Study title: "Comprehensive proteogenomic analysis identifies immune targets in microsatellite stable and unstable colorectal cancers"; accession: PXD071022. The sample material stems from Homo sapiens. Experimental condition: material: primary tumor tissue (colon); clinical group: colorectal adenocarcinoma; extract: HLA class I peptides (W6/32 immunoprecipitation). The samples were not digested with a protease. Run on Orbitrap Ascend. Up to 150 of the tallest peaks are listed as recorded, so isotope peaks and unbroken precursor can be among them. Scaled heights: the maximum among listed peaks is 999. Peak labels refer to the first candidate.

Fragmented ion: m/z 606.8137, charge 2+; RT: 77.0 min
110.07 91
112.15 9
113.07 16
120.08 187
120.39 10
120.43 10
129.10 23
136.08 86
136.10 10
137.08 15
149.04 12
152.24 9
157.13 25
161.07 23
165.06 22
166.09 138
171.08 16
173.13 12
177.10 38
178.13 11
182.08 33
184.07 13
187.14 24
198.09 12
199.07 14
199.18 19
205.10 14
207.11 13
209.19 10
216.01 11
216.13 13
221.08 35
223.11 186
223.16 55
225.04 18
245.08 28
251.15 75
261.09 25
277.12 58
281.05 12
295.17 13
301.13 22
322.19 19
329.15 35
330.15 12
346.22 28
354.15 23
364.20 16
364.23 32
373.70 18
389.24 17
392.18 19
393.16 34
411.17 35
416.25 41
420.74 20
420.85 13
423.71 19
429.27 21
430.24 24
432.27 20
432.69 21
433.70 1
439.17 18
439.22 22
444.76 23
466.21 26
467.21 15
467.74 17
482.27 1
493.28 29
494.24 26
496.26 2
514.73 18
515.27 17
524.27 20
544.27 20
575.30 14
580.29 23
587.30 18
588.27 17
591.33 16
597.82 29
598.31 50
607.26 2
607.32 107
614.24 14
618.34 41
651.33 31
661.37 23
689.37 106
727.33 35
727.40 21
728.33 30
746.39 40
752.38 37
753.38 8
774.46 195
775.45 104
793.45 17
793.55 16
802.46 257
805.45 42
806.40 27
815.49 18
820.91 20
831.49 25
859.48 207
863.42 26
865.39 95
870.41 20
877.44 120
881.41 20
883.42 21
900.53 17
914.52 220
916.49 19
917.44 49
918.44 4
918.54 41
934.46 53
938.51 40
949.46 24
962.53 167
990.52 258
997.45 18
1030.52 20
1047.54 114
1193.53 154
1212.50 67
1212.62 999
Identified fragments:
166.09	y1 +F
223.11	y2 +G
354.15	y3 +M
411.17	y4 +G
432.27	b3 +RKF
618.34	b5 +GE
689.37	b6 +A
802.46	b7 +I
859.48	b8 +G
430.24	b8(2+)
990.52	b9 +M
1047.54	b10 +G
205.10	y2-H2O
393.16	y4-H2O
515.27	b10-H2O(2+)
661.37	a6
774.46	a7
831.49	a8
962.53	a9
1212.62	parent
120.08	Imm-F
Sequences that fit:
1) RKFGEAIGMGF (confident, 99%)
Mods: none
Monoisotopic mass: 1211.6121 Da
Intensity explained: 48%
Bond coverage: 7 of 10
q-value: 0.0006
From protein: General transcription factor II-I (GTF2I, P78347)
Species: Homo sapiens